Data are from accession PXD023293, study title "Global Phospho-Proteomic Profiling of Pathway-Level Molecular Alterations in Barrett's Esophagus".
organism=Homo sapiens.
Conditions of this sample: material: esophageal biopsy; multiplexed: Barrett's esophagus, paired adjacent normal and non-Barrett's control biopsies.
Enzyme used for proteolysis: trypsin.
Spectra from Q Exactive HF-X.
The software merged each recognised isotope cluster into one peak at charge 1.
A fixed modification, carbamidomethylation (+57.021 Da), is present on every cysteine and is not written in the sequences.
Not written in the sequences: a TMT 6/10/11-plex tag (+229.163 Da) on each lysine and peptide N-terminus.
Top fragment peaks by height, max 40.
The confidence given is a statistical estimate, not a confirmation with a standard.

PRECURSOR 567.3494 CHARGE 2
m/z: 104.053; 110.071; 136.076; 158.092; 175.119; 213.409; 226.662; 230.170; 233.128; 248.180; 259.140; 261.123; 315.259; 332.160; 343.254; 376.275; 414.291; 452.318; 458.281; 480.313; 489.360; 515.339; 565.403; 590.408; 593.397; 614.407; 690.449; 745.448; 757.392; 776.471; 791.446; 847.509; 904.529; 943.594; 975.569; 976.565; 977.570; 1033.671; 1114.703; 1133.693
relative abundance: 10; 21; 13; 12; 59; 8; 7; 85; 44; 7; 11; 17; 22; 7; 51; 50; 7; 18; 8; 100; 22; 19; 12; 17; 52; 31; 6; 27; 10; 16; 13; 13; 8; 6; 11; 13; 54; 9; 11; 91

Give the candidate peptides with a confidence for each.
LATVMLTR [near certain]

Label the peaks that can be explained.
imm M (104.053); y1-NH3 (158.092); y1 (175.119); tag ion (230.170); y2-NH3 (259.140); a1 (315.259); b1 (343.254); b2 (414.291); b3 (515.339); b4 (614.407); b5 (745.448); y7 (791.446); precursor (1133.693)

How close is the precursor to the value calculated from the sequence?
Expected m/z 567.3493; deviation +0.1 ppm.

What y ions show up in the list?
y1 and y7.

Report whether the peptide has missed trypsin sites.
Zero.